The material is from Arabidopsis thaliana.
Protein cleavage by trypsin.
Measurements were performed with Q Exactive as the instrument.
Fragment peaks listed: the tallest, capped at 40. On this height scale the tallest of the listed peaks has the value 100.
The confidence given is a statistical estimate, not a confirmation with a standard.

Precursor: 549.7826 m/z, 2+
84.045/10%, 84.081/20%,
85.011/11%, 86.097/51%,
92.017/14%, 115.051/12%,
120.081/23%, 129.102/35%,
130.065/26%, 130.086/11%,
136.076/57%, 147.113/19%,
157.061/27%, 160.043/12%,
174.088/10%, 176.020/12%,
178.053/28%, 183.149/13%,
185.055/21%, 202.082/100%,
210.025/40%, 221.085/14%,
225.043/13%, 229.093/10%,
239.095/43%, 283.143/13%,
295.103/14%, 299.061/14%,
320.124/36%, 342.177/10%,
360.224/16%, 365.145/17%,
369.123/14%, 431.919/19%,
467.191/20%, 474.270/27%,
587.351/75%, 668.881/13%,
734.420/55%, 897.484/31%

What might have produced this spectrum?
SNYFLNNVK
ID confidence: high, 99%

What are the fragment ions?
immonium K-NH3 84.08; immonium L/I 86.10; immonium F 120.08; y1-H2O 129.10; y1-NH3 130.09; immonium Y 136.08; y1 147.11; a2 174.09; b2-NH3 185.06; b2 202.08; NN internal 229.09; LNN internal 342.18; y3 360.22; b3 365.15; y4 474.27; y5 587.35; y6 734.42; y7 897.48

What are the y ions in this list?
y1, y3, y4, y5, y6 and y7.